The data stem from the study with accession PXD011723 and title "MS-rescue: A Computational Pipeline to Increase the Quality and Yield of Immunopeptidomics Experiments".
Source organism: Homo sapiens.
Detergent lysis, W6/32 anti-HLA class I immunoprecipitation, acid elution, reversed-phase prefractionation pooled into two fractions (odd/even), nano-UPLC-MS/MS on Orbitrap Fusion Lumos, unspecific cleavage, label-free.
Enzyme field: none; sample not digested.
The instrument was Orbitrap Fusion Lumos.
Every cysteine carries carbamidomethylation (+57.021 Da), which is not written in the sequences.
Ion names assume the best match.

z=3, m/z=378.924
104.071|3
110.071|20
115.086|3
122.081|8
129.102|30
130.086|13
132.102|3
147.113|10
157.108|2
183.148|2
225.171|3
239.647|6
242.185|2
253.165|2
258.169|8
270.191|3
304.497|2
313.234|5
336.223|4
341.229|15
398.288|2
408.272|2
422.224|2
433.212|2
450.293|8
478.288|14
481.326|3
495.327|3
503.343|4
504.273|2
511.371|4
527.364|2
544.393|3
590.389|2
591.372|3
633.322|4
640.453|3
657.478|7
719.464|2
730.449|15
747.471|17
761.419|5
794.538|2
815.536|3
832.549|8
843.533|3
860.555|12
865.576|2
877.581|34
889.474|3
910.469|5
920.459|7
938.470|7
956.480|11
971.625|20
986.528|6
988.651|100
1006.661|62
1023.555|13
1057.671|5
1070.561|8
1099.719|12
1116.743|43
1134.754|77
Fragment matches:
147.113,y1 +K
544.393,y4 +RLK
657.478,y5 +I
794.538,y6 +H
865.576,y7 +A
270.191,b2 +RL
341.229,b3 +A
478.288,b4 +H
239.647,b4²⁺
591.372,b5 +I
747.471,b6 +R
860.555,b7 +L
988.651,b8 +K
129.102,y1-H2O
130.086,y1-NH3
527.364,y4-NH3
640.453,y5-NH3
253.165,b2-NH3
730.449,b6-NH3
843.533,b7-NH3
971.625,b8-NH3
313.234,a3
450.293,a4
1134.754,precursor
242.185,internal LK
398.288,internal RLK
511.371,internal IRLK
110.071,imm. H
Possible identities:
  RLAHIRLKK [99%]
Modifications: none | Molecular formula: C51H95N19O10 | Theoretical neutral mass: 1133.7509 Da | Source protein: THO complex subunit 5 (THOC5, Q13769) | Protein's organism: Homo sapiens | Observed mass: 1133.750 Da | Stretches of unproven order: R1-L2